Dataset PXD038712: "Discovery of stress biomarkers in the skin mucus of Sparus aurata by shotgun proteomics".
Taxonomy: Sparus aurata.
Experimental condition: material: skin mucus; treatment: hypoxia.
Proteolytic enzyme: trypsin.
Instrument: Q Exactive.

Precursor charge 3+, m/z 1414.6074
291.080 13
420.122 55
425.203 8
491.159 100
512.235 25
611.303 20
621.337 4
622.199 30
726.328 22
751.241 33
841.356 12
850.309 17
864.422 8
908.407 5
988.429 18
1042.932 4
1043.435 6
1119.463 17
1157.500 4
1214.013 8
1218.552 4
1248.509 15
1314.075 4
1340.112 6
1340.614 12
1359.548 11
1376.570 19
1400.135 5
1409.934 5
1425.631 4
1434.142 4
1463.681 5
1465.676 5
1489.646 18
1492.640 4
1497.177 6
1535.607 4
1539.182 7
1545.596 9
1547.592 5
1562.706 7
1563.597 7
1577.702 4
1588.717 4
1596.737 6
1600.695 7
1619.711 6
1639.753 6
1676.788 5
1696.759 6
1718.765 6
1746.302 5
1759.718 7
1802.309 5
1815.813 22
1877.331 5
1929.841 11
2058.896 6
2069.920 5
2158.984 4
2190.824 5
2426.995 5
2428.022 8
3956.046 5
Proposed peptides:
#1 C[Pyro-carbamidomethyl]FEAMEVDSLSSSHPVSTHVENPTQIQEMFDDVSYDK	0.70
#2 none of these	0.30
Ion assignments:
291.080  b2
420.122  b3
425.203  y3
491.159  b4
512.235  y4
611.303  y5
621.337  internal-PVSTHV
622.199  b5
726.328  y6
751.241  b6
841.356  y7
850.309  b7
908.407  y15++
988.429  y8
1042.932  b19++
1043.435  b19++ isotope
1119.463  y9
1214.013  b22++
1248.509  y10
1340.112  y23++
1340.614  y23++ isotope
1359.548  y11-NH3
1376.570  y11
1400.135  y24-NH3++
1489.646  y12
1535.607  a14
1539.182  y27++
1545.596  b14-H2O
1563.597  b14
1600.695  y13-NH3
1696.759  y30++
1718.765  y14
1746.302  y31++
1759.718  b16
1802.309  y32-NH3++
1815.813  y15
1929.841  y16
2058.896  y17
2426.995  b22